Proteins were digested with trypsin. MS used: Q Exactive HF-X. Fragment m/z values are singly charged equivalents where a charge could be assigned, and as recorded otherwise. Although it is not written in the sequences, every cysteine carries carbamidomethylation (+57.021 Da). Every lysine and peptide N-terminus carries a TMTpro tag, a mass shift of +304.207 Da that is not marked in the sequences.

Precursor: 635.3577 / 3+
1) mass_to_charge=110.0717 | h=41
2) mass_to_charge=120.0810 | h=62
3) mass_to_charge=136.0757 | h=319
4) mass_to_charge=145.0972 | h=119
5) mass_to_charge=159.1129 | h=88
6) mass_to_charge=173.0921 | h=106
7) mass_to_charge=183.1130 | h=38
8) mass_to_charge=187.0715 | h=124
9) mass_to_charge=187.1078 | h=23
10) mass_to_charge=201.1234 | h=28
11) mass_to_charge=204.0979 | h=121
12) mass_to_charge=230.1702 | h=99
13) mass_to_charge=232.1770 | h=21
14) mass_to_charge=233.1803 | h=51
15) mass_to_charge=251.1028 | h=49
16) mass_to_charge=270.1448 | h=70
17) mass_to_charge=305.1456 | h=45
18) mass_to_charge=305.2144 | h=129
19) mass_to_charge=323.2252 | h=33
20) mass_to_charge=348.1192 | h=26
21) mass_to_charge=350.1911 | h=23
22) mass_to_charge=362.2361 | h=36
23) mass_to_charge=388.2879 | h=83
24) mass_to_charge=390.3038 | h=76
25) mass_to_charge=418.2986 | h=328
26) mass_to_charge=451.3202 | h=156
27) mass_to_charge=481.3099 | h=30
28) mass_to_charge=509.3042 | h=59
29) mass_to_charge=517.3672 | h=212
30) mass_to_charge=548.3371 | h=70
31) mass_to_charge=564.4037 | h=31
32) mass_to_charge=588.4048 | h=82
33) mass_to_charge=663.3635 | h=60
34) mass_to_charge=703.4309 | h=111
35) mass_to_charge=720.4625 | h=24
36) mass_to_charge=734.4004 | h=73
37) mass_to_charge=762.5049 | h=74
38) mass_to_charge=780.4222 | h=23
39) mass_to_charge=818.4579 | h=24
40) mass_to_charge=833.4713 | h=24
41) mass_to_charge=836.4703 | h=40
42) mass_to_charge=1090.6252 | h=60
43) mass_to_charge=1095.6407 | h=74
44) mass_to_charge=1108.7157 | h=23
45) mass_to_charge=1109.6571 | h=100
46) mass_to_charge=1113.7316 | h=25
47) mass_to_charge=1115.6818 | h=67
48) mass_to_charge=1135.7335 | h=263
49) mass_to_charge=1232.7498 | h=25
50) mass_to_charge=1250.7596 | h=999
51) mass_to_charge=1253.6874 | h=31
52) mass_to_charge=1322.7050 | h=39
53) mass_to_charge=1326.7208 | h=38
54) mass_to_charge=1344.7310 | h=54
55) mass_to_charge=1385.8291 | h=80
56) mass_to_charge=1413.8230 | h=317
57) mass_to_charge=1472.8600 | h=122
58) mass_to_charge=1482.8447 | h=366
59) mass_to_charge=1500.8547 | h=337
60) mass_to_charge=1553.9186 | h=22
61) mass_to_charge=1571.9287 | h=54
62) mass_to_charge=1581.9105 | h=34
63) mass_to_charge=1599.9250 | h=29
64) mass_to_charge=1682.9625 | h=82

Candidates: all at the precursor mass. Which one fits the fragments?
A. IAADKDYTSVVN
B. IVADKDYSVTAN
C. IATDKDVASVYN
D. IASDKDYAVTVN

Selected: B, IVADKDYSVTAN.

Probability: 99%
Marked peaks: 204.0979 = y2 +AN | 305.1456 = y3 +T | 418.2986 = b1 +I | 517.3672 = b2 +V | 588.4048 = b3 +A | 703.4309 = b4 +D | 1135.7335 = b5 +K | 1250.7596 = b6 +D | 1413.8230 = b7 +Y | 1500.8547 = b8 +S | 1599.9250 = b9 +V | 187.0715 = y2-NH3 | 1232.7498 = b6-H2O | 1482.8447 = b8-H2O | 1581.9105 = b9-H2O | 1682.9625 = b10-H2O | 390.3038 = a1 | 1385.8291 = a7 | 1472.8600 = a8 | 1571.9287 = a9 | 145.0972 = internal TA-CO | 159.1129 = internal SV-CO | 173.0921 = internal TA | 183.1130 = internal VT-H2O | 187.1078 = internal SV | 201.1234 = internal VT | 251.1028 = internal YS | 548.3371 = internal DK | 663.3635 = internal DKD | 734.4004 = internal ADKD | 136.0757 = immonium Y | 305.2144 = tag ion